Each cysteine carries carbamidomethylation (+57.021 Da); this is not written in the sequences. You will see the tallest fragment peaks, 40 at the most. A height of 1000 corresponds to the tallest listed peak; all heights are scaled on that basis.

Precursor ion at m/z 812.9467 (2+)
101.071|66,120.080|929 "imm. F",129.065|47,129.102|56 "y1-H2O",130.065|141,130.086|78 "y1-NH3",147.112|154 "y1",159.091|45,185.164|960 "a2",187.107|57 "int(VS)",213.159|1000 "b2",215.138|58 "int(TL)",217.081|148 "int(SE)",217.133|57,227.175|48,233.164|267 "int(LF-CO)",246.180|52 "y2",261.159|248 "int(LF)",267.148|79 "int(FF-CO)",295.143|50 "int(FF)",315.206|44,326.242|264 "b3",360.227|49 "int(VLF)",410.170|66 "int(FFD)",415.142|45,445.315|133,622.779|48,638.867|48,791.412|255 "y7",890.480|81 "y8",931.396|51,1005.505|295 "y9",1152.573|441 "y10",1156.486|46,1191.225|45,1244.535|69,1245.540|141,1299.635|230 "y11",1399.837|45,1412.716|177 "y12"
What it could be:
* LVLFFDVSEDTLVK (99%)
PTMs: none; Theoretical neutral mass: 1623.8760 Da; Precursor error: +1.8 ppm; Explained intensity: 84%; Neutral mass: 1623.879 Da; Residues the ladder does not order: L1-V2, S8-L12

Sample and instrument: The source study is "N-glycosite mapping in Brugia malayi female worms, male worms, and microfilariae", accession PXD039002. Sample: Brugia malayi. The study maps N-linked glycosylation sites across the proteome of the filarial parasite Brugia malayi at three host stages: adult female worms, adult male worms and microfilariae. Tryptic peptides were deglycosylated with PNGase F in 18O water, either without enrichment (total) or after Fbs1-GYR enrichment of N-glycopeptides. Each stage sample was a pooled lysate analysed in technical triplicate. Sample details: material: whole worms; time: adult female; treatment: PNGase F deglycosylation in 18O water; extract: total tryptic peptides (no enrichment). The peptides result from digestion with trypsin. Spectra were acquired by HCD fragmentation; the instrument was Q Exactive.